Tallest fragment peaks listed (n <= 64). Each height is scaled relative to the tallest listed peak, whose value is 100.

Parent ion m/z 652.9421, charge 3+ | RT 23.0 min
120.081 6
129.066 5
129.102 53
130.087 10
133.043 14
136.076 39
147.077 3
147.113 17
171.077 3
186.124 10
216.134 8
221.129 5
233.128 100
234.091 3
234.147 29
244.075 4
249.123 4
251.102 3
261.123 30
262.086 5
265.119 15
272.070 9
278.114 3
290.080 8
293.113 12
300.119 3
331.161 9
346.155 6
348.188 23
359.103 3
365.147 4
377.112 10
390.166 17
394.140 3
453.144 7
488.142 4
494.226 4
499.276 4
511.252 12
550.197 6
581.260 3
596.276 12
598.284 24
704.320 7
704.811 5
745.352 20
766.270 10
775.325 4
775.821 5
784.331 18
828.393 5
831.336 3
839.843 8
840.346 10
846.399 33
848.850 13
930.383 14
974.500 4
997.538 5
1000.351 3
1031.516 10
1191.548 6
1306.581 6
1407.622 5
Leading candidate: PYEC(cam)TDC(cam)GKTFSYNSK [confident, 99%]
Precursor error: +0.8 ppm
Intensity explained: 94%
Bonds covered: 15 of 15
Fragment annotation:
immonium F 120.08
y(1)-H2O 129.10
y(1)-NH3 130.09
immonium C(cam) 133.04
immonium Y 136.08
y(1) 147.11
internal GK 186.12
y(2)-H2O 216.13
internal TF-CO 221.13
a(2) 233.13
internal C(cam)T-CO 234.09
y(2) 234.15
internal C(cam)T-H2O 244.08
internal TF 249.12
internal SY 251.10
b(2) 261.12
internal C(cam)T 262.09
internal YE-CO 265.12
internal EC(cam)-H2O 272.07
internal YN 278.11
internal EC(cam) 290.08
internal YE 293.11
y(3)-NH3 331.16
internal C(cam)GK 346.16
y(3) 348.19
internal C(cam)TD-H2O 359.10
internal SYN 365.15
internal C(cam)TD 377.11
b(3) 390.17
internal YEC(cam) 453.14
y(4)-NH3 494.23
y(4) 511.25
b(4) 550.20
y(5)-NH3 581.26
y(10)++ 596.28
y(5) 598.28
y(12)++ 704.32
y(6) 745.35
b(6) 766.27
y(13)-H2O++ 775.33
y(13)-NH3++ 775.82
y(13)++ 784.33
y(7)-H2O 828.39
y(14)-H2O++ 839.84
y(14)-NH3++ 840.35
y(7) 846.40
y(14)++ 848.85
y(15)++ 930.38
y(8) 974.50
y(9) 1031.52
y(10) 1191.55
y(11) 1306.58
y(12) 1407.62

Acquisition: The peptide ions were fragmented by HCD. Origin: chemical peptide synthesis.